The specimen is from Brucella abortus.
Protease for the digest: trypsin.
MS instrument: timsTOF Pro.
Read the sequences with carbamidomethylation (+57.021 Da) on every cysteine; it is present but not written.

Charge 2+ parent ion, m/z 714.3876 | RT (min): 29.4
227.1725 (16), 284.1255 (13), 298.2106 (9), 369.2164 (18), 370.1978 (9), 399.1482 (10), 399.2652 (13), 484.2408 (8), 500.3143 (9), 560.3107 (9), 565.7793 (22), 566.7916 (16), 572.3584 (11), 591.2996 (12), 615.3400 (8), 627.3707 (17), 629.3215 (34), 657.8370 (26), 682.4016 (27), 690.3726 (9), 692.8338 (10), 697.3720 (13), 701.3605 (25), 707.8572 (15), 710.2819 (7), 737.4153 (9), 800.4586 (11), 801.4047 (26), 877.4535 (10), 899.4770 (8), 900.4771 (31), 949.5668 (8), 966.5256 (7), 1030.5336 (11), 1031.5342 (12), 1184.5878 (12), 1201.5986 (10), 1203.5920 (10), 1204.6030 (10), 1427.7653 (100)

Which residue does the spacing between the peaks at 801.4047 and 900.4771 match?
Observed 99.0724, residue mass 99.0684, matched to valine (V).

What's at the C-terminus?
Arginine, symbol R.

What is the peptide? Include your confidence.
{"ILATEVTAM[+15.9949]LHGR": "99%"}

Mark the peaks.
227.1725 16 b2
284.1255 13 n/a
298.2106 9 b3
369.2164 18 n/a
370.1978 9 n/a
399.1482 10 n/a
399.2652 13 b4
484.2408 8 n/a
500.3143 9 n/a
560.3107 9 n/a
565.7793 22 y10^2
566.7916 16 n/a
572.3584 11 n/a
591.2996 12 n/a
615.3400 8 n/a
627.3707 17 b6
629.3215 34 y5
657.8370 26 y12^2
682.4016 27 n/a
690.3726 9 n/a
692.8338 10 n/a
697.3720 13 n/a
701.3605 25 n/a
707.8572 15 n/a
710.2819 7 n/a
737.4153 9 n/a
800.4586 11 n/a
801.4047 26 y7
877.4535 10 n/a
899.4770 8 n/a
900.4771 31 y8
949.5668 8 n/a
966.5256 7 n/a
1030.5336 11 n/a
1031.5342 12 n/a
1184.5878 12 y11-NH3
1201.5986 10 y11
1203.5920 10 n/a
1204.6030 10 n/a
1427.7653 100 precursor

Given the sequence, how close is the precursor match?
Compared with the calculated m/z (714.3874), the error amounts to +0.3 ppm.